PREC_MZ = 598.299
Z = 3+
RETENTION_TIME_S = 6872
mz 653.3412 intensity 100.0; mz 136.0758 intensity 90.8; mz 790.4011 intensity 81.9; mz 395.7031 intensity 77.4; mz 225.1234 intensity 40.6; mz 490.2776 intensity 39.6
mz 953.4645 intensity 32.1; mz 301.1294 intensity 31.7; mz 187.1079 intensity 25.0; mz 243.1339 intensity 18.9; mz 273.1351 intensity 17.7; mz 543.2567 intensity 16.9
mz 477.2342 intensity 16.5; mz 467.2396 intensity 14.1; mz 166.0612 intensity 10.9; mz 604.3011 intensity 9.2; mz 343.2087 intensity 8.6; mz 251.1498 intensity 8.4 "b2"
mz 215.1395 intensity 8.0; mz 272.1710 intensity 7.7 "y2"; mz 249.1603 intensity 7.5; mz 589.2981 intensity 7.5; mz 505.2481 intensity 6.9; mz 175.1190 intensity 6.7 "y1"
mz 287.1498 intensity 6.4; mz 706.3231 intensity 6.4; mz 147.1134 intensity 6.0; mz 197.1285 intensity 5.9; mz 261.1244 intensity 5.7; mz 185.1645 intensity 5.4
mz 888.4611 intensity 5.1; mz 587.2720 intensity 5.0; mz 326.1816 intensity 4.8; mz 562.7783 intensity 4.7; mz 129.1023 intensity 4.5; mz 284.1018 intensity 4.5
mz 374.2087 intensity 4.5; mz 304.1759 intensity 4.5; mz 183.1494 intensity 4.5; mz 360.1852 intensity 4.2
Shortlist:
* IHFMDVDGDHLQIPR (tentative)

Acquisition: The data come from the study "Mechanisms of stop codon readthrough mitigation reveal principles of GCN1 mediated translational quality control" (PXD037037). Species listed for the study: Caenorhabditis elegans and Homo sapiens. The proteins underwent trypsin digestion. Fragmentation was carried out by HCD, with Q Exactive HF as the instrument.